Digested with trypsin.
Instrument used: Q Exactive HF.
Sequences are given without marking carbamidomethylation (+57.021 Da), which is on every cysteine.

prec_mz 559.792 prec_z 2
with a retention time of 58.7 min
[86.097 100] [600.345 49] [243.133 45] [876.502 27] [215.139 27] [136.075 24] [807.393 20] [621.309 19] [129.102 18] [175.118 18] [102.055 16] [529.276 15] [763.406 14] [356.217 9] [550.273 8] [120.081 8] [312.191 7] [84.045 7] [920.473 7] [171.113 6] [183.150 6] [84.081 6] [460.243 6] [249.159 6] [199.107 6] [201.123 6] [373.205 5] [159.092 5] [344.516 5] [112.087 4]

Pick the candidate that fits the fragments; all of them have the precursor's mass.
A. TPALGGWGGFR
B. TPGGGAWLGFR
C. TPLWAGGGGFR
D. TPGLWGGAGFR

Candidate C, TPLWAGGGGFR.

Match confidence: 99%
Fragment ions:
| m/z | ion |
|---|---|
| 86.097 | imm L/I |
| 112.087 | imm R-NH3 |
| 120.081 | imm F |
| 159.092 | imm W |
| 171.113 | a2 |
| 175.118 | y1 |
| 199.107 | b2 |
| 312.191 | b3 |
| 550.273 | y6 |
| 621.309 | y7 |
| 807.393 | y8 |
| 920.473 | y9 |